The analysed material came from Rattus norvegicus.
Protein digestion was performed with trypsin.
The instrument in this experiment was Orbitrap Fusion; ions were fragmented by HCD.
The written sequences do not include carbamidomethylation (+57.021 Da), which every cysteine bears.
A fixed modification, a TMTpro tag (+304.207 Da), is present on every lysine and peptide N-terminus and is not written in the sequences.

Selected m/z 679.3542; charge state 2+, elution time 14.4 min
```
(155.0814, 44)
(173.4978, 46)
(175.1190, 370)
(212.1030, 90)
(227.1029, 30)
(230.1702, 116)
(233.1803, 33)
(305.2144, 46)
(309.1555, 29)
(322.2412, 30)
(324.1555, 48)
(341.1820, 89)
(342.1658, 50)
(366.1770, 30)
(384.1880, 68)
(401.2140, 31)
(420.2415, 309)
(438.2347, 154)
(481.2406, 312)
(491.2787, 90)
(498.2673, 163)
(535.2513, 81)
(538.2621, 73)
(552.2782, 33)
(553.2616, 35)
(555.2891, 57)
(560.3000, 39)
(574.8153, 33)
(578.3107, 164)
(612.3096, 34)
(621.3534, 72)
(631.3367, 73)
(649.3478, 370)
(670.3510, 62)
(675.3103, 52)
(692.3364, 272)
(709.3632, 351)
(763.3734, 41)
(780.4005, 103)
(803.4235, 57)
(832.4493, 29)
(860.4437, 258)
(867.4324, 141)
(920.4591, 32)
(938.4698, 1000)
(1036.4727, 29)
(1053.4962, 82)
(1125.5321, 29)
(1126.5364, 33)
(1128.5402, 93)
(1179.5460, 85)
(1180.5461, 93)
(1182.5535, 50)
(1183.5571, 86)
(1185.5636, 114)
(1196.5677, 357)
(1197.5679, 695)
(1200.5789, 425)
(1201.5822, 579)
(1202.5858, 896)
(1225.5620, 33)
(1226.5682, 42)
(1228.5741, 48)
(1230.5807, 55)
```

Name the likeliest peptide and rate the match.
DASAPGGPPER
Certainty: 99%

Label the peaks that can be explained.
175.12: y1 | 401.21: y3 | 498.27: y4 | 555.29: y5 | 612.31: y6 | 709.36: y7 | 780.40: y8 | 867.43: y9 | 938.47: y10 | 420.24: b1 | 491.28: b2 | 578.31: b3 | 649.35: b4 | 803.42: b6 | 860.44: b7 | 384.19: y3-NH3 | 481.24: y4-NH3 | 538.26: y5-NH3 | 692.34: y7-NH3 | 763.37: y8-NH3 | 920.46: y10-H2O | 560.30: b3-H2O | 631.34: b4-H2O | 621.35: a4 | 832.45: a7 | 670.35: prec-H2O^2 | 155.08: int(PG) | 212.10: int(PGG) | 227.10: int(PE) | 309.16: int(PGGP) | 324.16: int(PPE) | 535.25: int(PGGPPE) | 305.21: intact tag

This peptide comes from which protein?
Endoplasmic reticulum junction formation protein lunapark (Lnpk, A6HMC2), residues 200 to 210; number of other genes with the same peptide: 1.